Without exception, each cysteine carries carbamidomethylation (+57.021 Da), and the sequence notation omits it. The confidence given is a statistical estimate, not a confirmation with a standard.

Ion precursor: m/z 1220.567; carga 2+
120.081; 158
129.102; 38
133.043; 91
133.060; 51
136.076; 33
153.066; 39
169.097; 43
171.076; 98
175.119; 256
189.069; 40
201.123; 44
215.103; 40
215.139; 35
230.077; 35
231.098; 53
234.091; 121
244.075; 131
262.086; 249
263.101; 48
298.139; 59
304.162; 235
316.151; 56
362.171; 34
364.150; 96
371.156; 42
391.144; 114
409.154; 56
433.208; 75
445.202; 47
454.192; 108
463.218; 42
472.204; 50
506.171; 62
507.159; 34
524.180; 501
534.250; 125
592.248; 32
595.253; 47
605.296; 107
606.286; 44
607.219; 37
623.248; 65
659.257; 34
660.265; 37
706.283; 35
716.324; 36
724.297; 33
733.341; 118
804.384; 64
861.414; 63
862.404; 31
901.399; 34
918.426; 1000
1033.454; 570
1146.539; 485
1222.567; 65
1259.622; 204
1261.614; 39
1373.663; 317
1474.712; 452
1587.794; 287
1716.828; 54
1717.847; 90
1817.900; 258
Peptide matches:
- CTFDVTELTNLIDGGAQATEER (0.99)
PTMs: only the fixed ones
Bonds covered: 19 of 21
Observed mass: 2439.119 Da
Residues whose order the peaks leave open: C1-T2, Q17-A18
Peak labels:
* 120.08 = imm F
* 133.04 = a1
* 175.12 = y1
* 201.12 = int. VT
* 215.10 = int. DV
* 215.14 = int. LT
* 230.08 = int. DGG
* 231.10 = int. TE
* 234.09 = a2
* 244.08 = b2-H2O
* 262.09 = b2
* 263.10 = int. FD
* 298.14 = int. DVT-H2O
* 304.16 = y2
* 316.15 = int. DVT
* 362.17 = int. FDV
* 364.15 = int. TFD
* 391.14 = b3-H2O
* 409.15 = b3
* 433.21 = y3
* 463.22 = int. TFDV
* 506.17 = b4-H2O
* 524.18 = b4
* 534.25 = y4
* 595.25 = a5
* 623.25 = b5
* 706.28 = b6-H2O
* 716.32 = y6-NH3
* 724.30 = b6
* 733.34 = y6
* 804.38 = y7
* 861.41 = y8
* 901.40 = y9-NH3
* 918.43 = y9
* 1033.45 = y10
* 1146.54 = y11
* 1259.62 = y12
* 1373.66 = y13
* 1474.71 = y14
* 1587.79 = y15
* 1716.83 = y16
* 1817.90 = y17

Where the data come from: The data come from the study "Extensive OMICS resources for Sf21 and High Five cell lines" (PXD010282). Species in the dataset: Spodoptera frugiperda and Trichoplusia ni. Experimental condition: strain: Sf21; material: cells; extract: tryptic peptides, high pH reversed-phase prefractionated; method: MaxQuant Andromeda peak list, HCD FTMS. The digest was prepared with trypsin. Peaks come from MaxQuant's processed lists, in which most multiply charged fragments are given as 1+.